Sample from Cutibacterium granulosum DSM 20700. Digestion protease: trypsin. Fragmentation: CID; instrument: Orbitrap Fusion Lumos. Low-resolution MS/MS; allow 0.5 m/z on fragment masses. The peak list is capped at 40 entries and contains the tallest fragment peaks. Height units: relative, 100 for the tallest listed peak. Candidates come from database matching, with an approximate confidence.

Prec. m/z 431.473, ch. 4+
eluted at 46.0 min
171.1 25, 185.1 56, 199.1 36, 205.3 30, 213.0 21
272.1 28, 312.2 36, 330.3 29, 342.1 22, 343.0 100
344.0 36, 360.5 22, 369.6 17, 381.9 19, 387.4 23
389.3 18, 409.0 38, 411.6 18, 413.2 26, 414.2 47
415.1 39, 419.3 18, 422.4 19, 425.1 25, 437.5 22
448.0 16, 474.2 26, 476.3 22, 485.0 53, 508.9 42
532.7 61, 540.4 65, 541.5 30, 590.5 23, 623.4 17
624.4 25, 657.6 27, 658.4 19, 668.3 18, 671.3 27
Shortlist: not identified
Neutral mass: 1721.863 Da